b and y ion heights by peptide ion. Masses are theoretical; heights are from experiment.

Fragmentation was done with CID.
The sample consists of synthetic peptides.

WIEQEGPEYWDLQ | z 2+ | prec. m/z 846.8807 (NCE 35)
"260.16","10" = y2
"300.17","8" = b2
"375.19","26" = y3
"429.21","20" = b3
"557.27","18" = b4
"561.27","68" = y4
"686.31","78" = b5
"724.33","70" = y5
"743.34","30" = b6
"840.39","1" = b7
"853.37","1" = y6
"950.43","35" = y7
"969.43","79" = b8
"1007.45","100" = y8
"1132.49","93" = b9
"1136.49","38" = y9
"1264.55","34" = y10
"1318.57","79" = b10
"1393.59","2" = y11
"1433.60","33" = b11
"1506.67","1" = y12
"1546.68","79" = b12

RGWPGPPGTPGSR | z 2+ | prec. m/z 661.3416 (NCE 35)
"214.13","5" = b2
"262.15","7" = y2
"287.65","1" = y6++
"319.17","3" = y3
"326.17","14" = b6++
"336.18","3" = y7++
"384.70","17" = y8++
"400.21","42" = b3
"403.21","2" = b8++
"413.21","4" = y9++
"416.23","34" = y4
"453.73","5" = b9++
"461.74","11" = y10++
"497.26","16" = b4
"502.26","5" = b10++
"517.27","5" = y5
"554.28","35" = b5
"574.29","7" = b12++
"574.29","7" = y6
"583.29","35" = y12++
"651.34","7" = b6
"671.35","9" = y7
"748.39","4" = b7
"768.40","26" = y8
"805.41","15" = b8
"825.42","16" = y9
"906.46","100" = b9
"922.47","68" = y10
"1003.51","2" = b10
"1060.53","9" = b11
"1108.55","19" = y11
"1147.56","31" = b12
"1165.57","50" = y12

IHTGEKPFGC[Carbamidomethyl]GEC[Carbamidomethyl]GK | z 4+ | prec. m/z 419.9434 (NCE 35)
"147.11","1" = y1
"182.59","1" = y3++
"204.13","3" = y2
"205.11","1" = b4++
"222.79","1" = b6+++
"247.11","1" = y4++
"251.15","3" = b2
"255.14","1" = b7+++
"269.63","2" = b5++
"275.62","8" = y5++
"304.16","1" = b8+++
"323.17","2" = b9+++
"333.68","4" = b6++
"352.20","1" = b3
"355.63","7" = y6++
"364.16","31" = y3
"376.51","24" = b10+++
"380.50","1" = y10+++
"382.21","1" = b7++
"384.14","2" = y7++
"395.52","6" = b11+++
"409.22","1" = b4
"438.54","11" = b12+++
"442.53","1" = y12+++
"455.74","7" = b8++
"476.21","5" = y13+++
"484.25","28" = b9++
"493.21","100" = y4
"506.20","5" = y9++
"510.89","7" = b14+++
"521.89","1" = y14+++
"538.26","4" = b5
"550.23","47" = y5
"564.27","35" = b10++
"570.25","2" = y10++
"592.78","25" = b11++
"634.77","1" = y11++
"657.30","3" = b12++
"663.28","1" = y12++
"666.36","1" = b6
"710.26","1" = y6

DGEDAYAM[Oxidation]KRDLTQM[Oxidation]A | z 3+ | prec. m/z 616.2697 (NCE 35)
"173.06","1" = b2
"237.09","10" = y2
"302.10","10" = b3
"365.15","3" = y3
"417.13","6" = b4
"466.20","5" = y4
"488.16","9" = b5
"499.20","2" = b9++
"563.27","12" = y9++
"577.25","11" = b10++
"579.28","2" = y5
"598.79","34" = y10++
"634.76","3" = b11++
"651.23","5" = b6
"680.32","36" = y11++
"691.31","9" = b12++
"694.31","2" = y6
"715.84","19" = y12++
"722.26","3" = b7
"741.83","13" = b13++
"773.36","100" = y13++
"805.86","63" = b14++
"837.88","26" = y14++
"850.41","2" = y7
"866.39","3" = y15++
"869.30","1" = b8
"879.38","44" = b15++
"978.50","1" = y8
"997.39","1" = b9
"1125.54","1" = y9
"1153.49","1" = b10
"1196.58","1" = y10
"1268.52","1" = b11
"1359.64","1" = y11
"1381.61","1" = b12
"1430.68","1" = y12

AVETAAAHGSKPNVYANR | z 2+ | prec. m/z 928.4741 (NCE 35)
"289.16","1" = y2
"300.16","1" = b3
"360.20","4" = y3
"401.20","1" = b4
"448.22","1" = b10++
"472.24","3" = b5
"512.26","1" = b11++
"523.26","14" = y4
"543.28","7" = b6
"553.29","1" = y10++
"560.79","1" = b12++
"614.31","9" = b7
"617.81","1" = b13++
"621.82","17" = y11++
"622.33","17" = y5
"657.34","13" = y12++
"667.35","1" = b14++
"692.86","13" = y13++
"728.38","8" = y14++
"736.37","2" = y6
"751.37","29" = b8
"778.90","25" = y15++
"808.39","14" = b9
"833.43","100" = y7
"841.42","2" = b17++
"843.42","11" = y16++
"892.96","5" = y17++
"895.43","16" = b10
"961.52","16" = y8
"1023.52","40" = b11
"1048.55","20" = y9
"1105.57","84" = y10
"1120.57","1" = b12
"1234.62","3" = b13
"1242.63","58" = y11
"1313.67","23" = y12
"1333.69","10" = b14
"1384.71","11" = y13
"1455.75","3" = y14
"1496.75","5" = b15
"1556.79","1" = y15
"1567.79","3" = b16
"1681.83","3" = b17
"1685.84","1" = y16

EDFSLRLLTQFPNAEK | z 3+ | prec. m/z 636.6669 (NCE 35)
"231.12","1" = y4++
"245.08","7" = b2
"276.16","3" = y2
"279.65","6" = y5++
"347.19","1" = y3
"353.18","10" = y6++
"392.15","6" = b3
"417.21","13" = y7++
"431.23","3" = b7++
"461.24","10" = y4
"467.74","27" = y8++
"479.18","46" = b4
"487.77","19" = b8++
"524.28","15" = y9++
"538.29","14" = b9++
"558.29","100" = y5
"592.26","9" = b5
"602.32","23" = b10++
"658.87","39" = y11++
"675.86","23" = b11++
"705.36","61" = y6
"715.41","18" = y12++
"724.38","2" = b12++
"748.36","2" = b6
"758.93","29" = y13++
"781.40","1" = b13++
"832.46","43" = y14++
"833.42","57" = y7
"861.45","6" = b7
"881.44","6" = b15++
"889.98","7" = y15++
"934.46","64" = y8
"974.53","9" = b8
"1047.55","2" = y9
"1075.58","2" = b9
"1160.63","1" = y10
"1203.64","2" = b10
"1350.71","1" = b11
"1429.82","1" = y12

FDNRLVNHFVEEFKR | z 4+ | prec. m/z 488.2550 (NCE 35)
"150.77","1" = y3+++
"152.11","1" = y2++
"175.12","12" = y1
"225.64","77" = y3++
"236.79","1" = y5+++
"263.10","14" = b2
"267.13","3" = b4++
"290.17","8" = y4++
"303.21","19" = y2
"323.67","1" = b5++
"354.69","4" = y5++
"364.53","28" = y8+++
"373.20","6" = b6++
"377.15","3" = b3
"381.86","5" = b9+++
"402.54","23" = y9+++
"404.22","29" = y6++
"430.22","6" = b7++
"435.56","5" = y10+++
"450.28","23" = y3
"457.90","9" = b11+++
"473.26","12" = y11+++
"477.76","54" = y7++
"498.75","15" = b8++
"525.29","5" = y12+++
"533.25","6" = b4
"546.29","44" = y8++
"563.31","92" = y13+++
"572.29","23" = b9++
"579.32","15" = y4
"592.63","15" = b14+++
"601.65","100" = y14+++
"603.31","58" = y9++
"621.82","15" = b10++
"646.33","10" = b5
"652.84","9" = y10++
"686.34","39" = b11++
"708.37","18" = y5
"709.38","6" = y11++
"745.40","13" = b6
"750.87","76" = b12++
"787.43","1" = y12++
"807.44","12" = y6
"844.46","1" = y13++
"859.44","11" = b7
"888.45","1" = b14++
"954.50","6" = y7
"996.50","3" = b8
"1143.57","1" = b9

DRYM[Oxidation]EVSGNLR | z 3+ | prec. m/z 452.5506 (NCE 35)
"175.12","2" = y1
"218.10","1" = b3++
"230.14","1" = y4++
"272.14","2" = b2
"273.65","11" = y5++
"288.20","1" = y2
"291.62","2" = b4++
"323.19","5" = y6++
"356.14","12" = b5++
"387.71","1" = y7++
"402.25","5" = y3
"405.68","91" = b6++
"435.20","15" = b3
"459.27","26" = y4
"461.23","1" = y8++
"477.70","2" = b8++
"534.72","1" = b9++
"542.76","1" = y9++
"546.30","100" = y5
"582.23","4" = b4
"591.27","1" = b10++
"645.37","4" = y6
"711.28","20" = b5
"774.41","1" = y7
"810.35","6" = b6
"897.38","1" = b7
"954.40","1" = b8
"1068.44","1" = b9

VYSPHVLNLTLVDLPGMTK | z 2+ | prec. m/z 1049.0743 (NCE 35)
"350.17","1" = b3
"379.20","2" = y3
"436.22","3" = y4
"447.22","2" = b4
"487.27","1" = y9++
"512.28","1" = b9++
"533.28","39" = y5
"584.28","8" = b5
"594.34","1" = y11++
"619.35","1" = b11++
"646.36","47" = y6
"683.35","20" = b6
"726.40","1" = b13++
"757.44","3" = y14++
"761.39","29" = y7
"796.44","14" = b7
"825.97","26" = y15++
"831.47","2" = b15++
"860.45","21" = y8
"874.49","100" = y16++
"910.48","11" = b8
"925.50","2" = b17++
"973.54","14" = y9
"976.02","2" = b18++
"1023.56","16" = b9
"1074.59","27" = y10
"1124.61","6" = b10
"1187.67","14" = y11
"1237.69","14" = b11
"1301.71","33" = y12
"1336.76","24" = b12
"1414.80","61" = y13
"1451.79","37" = b13
"1513.87","16" = y14
"1564.87","39" = b14
"1650.92","4" = y15
"1661.93","2" = b15
"1718.95","1" = b16
"1747.98","3" = y16
"1835.01","1" = y17
"1849.99","2" = b17
"1951.04","1" = b18

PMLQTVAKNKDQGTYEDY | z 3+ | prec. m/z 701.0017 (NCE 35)
"229.10","8" = b2
"297.11","9" = y2
"342.18","7" = b3
"426.15","2" = y3
"435.25","1" = b8++
"470.24","7" = b4
"492.27","1" = b9++
"556.32","4" = b10++
"559.74","1" = y9++
"571.29","4" = b5
"589.21","4" = y4
"613.83","27" = b11++
"616.76","1" = y10++
"670.36","7" = b6
"677.86","7" = b12++
"680.80","3" = y11++
"690.26","1" = y5
"706.37","1" = b13++
"716.32","5" = y12++
"741.40","3" = b7
"747.28","3" = y6
"756.90","16" = b14++
"765.86","5" = y13++
"816.38","21" = y14++
"838.43","18" = b15++
"869.49","4" = b8
"875.34","10" = y7
"880.41","22" = y15++
"902.95","59" = b16++
"936.95","100" = y16++
"960.46","92" = b17++
"983.53","1" = b9
"990.37","2" = y8
"1002.47","24" = y17++
"1111.63","1" = b10
"1118.46","2" = y9
"1226.66","1" = b11
"1232.51","4" = y10
"1360.60","1" = y11
"1431.64","1" = y12

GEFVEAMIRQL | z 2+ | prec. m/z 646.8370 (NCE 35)
"187.07","1" = b2
"260.16","5" = y2
"334.14","3" = b3
"366.22","2" = y6++
"416.26","15" = y3
"433.21","4" = b4
"480.27","2" = y8++
"517.26","10" = b9++
"529.35","10" = y4
"553.80","7" = y9++
"562.25","6" = b5
"581.29","100" = b10++
"618.33","21" = y10++
"633.29","6" = b6
"660.39","7" = y5
"731.42","6" = y6
"764.33","6" = b7
"860.47","6" = y7
"877.41","11" = b8
"959.53","2" = y8
"1033.51","20" = b9
"1106.60","1" = y9
"1161.57","2" = b10
"1235.65","1" = y10

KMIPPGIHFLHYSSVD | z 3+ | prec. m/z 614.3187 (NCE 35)
"187.12","1" = b3++
"233.11","4" = y2
"260.14","2" = b2
"284.17","1" = b5++
"320.15","2" = y3
"354.15","1" = y6++
"369.22","2" = b7++
"373.23","5" = b3
"407.18","3" = y4
"437.75","7" = b8++
"470.28","2" = b4
"484.23","3" = y8++
"511.29","7" = b9++
"552.76","8" = y9++
"567.33","4" = b5
"567.83","4" = b10++
"570.24","30" = y5
"609.30","1" = y10++
"624.35","3" = b6
"636.36","15" = b11++
"637.81","2" = y11++
"686.34","4" = y12++
"707.30","4" = y6
"717.89","19" = b12++
"734.86","100" = y13++
"737.44","12" = b7
"761.41","20" = b13++
"791.41","35" = y14++
"804.92","42" = b14++
"820.38","8" = y7
"854.46","44" = b15++
"856.93","60" = y15++
"874.50","1" = b8
"967.45","7" = y8
"1021.57","1" = b9
"1104.51","1" = y9
"1134.65","1" = b10
"1217.59","1" = y10
"1271.71","1" = b11
"1274.62","1" = y11
"1371.67","1" = y12
"1468.72","1" = y13

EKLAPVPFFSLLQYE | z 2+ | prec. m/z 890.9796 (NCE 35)
"258.14","1" = b2
"311.12","10" = y2
"368.22","2" = b7++
"371.23","9" = b3
"439.18","8" = y3
"442.27","13" = b4
"515.29","3" = b9++
"539.32","4" = b5
"552.27","7" = y4
"615.35","5" = b11++
"638.39","78" = b6
"665.35","21" = y5
"735.44","13" = b7
"735.92","13" = b13++
"752.38","17" = y6
"817.45","40" = b14++
"826.46","15" = y14++
"882.51","22" = b8
"899.45","1" = y7
"1029.58","12" = b9
"1046.52","1" = y8
"1116.61","3" = b10
"1143.57","100" = y9
"1229.69","9" = b11
"1242.64","2" = y10
"1339.69","27" = y11
"1342.78","24" = b12
"1410.73","5" = y12
"1470.84","18" = b13
"1523.81","5" = y13